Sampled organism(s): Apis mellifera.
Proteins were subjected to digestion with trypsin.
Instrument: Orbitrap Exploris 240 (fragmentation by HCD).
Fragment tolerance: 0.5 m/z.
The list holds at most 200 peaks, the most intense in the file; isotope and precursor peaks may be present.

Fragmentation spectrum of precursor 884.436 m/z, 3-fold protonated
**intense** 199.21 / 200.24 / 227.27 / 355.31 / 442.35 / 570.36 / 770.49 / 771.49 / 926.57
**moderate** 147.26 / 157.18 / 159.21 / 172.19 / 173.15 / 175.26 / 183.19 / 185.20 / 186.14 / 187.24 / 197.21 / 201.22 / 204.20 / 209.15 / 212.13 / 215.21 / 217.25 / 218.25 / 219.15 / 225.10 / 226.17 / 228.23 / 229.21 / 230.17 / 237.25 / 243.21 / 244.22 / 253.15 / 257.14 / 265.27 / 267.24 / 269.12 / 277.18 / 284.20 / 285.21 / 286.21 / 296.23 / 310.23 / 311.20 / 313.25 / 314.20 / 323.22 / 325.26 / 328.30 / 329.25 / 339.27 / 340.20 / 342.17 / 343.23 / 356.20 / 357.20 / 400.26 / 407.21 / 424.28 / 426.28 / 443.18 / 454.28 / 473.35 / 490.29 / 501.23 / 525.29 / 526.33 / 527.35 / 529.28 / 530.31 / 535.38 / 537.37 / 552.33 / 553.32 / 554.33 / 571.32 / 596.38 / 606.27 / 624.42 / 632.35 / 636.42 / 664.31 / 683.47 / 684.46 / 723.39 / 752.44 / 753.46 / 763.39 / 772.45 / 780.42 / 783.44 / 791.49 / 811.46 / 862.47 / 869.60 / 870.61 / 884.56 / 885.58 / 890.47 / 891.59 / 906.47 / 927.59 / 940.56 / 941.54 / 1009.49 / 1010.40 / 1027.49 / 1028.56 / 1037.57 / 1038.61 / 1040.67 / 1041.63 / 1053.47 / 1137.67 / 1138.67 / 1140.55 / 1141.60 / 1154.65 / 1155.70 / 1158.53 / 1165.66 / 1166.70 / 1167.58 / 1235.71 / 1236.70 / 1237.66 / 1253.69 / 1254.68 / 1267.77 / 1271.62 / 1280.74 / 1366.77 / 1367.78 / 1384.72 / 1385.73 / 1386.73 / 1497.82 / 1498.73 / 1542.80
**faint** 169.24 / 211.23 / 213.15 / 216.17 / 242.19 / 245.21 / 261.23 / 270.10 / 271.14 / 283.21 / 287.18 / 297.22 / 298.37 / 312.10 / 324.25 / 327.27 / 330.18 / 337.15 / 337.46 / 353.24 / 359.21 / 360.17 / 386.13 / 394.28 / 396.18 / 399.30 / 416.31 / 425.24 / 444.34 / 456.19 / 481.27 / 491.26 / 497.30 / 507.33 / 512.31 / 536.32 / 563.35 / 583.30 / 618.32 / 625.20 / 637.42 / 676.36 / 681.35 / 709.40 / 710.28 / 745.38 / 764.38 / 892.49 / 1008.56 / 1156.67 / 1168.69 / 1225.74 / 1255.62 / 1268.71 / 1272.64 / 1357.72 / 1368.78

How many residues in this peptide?
Its length is 23 residues.

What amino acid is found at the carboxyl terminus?
Lysine, K.

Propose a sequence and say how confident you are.
1. LITYFDHFESMLNNGVSIQSHAK	0.99

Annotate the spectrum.
y1 (147.26); a2 (199.21); b2-H2O (209.15); y2 (218.25); b2 (227.27); b3-H2O (310.23); b3 (328.30); y3 (355.31); y3 isotope (356.20); y4-H2O (424.28); y4 (442.35); y4 isotope (443.18); b4-H2O (473.35); y5-H2O (552.33); y5-NH3 (553.32); y5-NH3 isotope (554.33); y5 (570.36); y5 isotope (571.32); y6 (683.47); y6 isotope (684.46); y7-H2O (752.44); y7 (770.49); y7 isotope (771.49); y8 (869.60); y8 isotope (870.61); b7 (890.47); b7 isotope (891.59); y9 (926.57); y9 isotope (927.59); b8 (1037.57); b8 isotope (1038.61); y10 (1040.67); y11 (1154.65); y11 isotope (1155.70); b9 (1166.70); b9 isotope (1167.58); b10-H2O (1235.71); b10-H2O isotope (1236.70); b10 (1253.69); b10 isotope (1254.68); y12 (1267.77); y12 isotope (1268.71); b11 (1384.72); b11 isotope (1385.73); b12 (1497.82)